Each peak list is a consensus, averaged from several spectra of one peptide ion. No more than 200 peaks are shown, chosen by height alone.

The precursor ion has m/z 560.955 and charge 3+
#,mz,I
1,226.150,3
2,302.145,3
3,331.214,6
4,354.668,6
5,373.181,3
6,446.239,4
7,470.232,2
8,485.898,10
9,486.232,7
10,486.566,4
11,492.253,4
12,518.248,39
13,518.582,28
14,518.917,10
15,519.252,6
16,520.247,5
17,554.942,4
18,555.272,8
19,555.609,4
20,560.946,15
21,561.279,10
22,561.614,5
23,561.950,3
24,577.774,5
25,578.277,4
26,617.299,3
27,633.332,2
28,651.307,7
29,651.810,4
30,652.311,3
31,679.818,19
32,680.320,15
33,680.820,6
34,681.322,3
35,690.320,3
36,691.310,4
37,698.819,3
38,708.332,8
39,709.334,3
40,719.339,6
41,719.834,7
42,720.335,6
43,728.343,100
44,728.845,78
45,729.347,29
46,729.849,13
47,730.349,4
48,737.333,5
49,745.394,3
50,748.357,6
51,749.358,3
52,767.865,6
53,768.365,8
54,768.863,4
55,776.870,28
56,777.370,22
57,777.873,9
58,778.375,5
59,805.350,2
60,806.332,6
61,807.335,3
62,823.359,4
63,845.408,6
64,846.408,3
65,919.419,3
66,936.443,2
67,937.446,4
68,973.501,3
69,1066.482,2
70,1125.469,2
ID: KPPGFAFIDFDDRR
ID confidence: 99%
Also possible: none
Order not fixed by the main ion series: A6-F7, F10-D11
Peak assignments:
m/z 331.214: y2
m/z 446.239: y3
m/z 708.332: y5
m/z 354.668: y5 2+
m/z 823.359: y6
m/z 936.443: y7
m/z 577.774: y9 2+
m/z 651.307: y10 2+
m/z 679.818: y11 2+
m/z 728.343: y12 2+
m/z 485.898: y12 3+
m/z 776.870: y13 2+
m/z 518.248: y13 3+
m/z 226.150: b2
m/z 745.394: b7
m/z 973.501: b9
m/z 690.320: y5-H2O
m/z 691.310: y5-NH3
m/z 805.350: y6-H2O
m/z 806.332: y6-NH3
m/z 919.419: y7-NH3
m/z 1066.482: y8-NH3
m/z 719.339: y12-H2O 2+
m/z 719.834: y12-NH3 2+
m/z 767.865: y13-H2O 2+
m/z 768.365: y13-NH3 2+
m/z 554.942: precursor-H2O 3+
m/z 555.272: precursor-NH3 3+
m/z 560.946: precursor 3+
m/z 302.145: internal PGF
m/z 373.181: internal PGFA
m/z 470.232: internal PPGFA
m/z 520.247: internal PGFAF
m/z 617.299: internal PPGFAF
m/z 633.332: internal PGFAFI
m/z 486.232: y12 3+ 13C
m/z 486.566: y12 3+ 13C2
m/z 518.582: y13 3+ 13C
m/z 518.917: y13 3+ 13C2
m/z 519.252: y13 3+ 13C3
m/z 555.609: precursor-NH3 3+ 13C
m/z 561.279: precursor 3+ 13C
m/z 561.614: precursor 3+ 13C2
m/z 561.950: precursor 3+ 13C3
m/z 578.277: y9 2+ 13C
m/z 651.810: y10 2+ 13C
m/z 652.311: y10 2+ 13C2
m/z 680.320: y11 2+ 13C
m/z 680.820: y11 2+ 13C2
m/z 681.322: y11 2+ 13C3
m/z 709.334: y5 13C
m/z 720.335: y12-NH3 2+ 13C
m/z 728.845: y12 2+ 13C
m/z 729.347: y12 2+ 13C2
m/z 729.849: y12 2+ 13C3
m/z 768.863: y13-NH3 2+ 13C
m/z 777.370: y13 2+ 13C
m/z 777.873: y13 2+ 13C2
m/z 778.375: y13 2+ 13C3
m/z 807.335: y6-NH3 13C

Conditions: Origin (species): Zea mays. Acquired with CID fragmentation.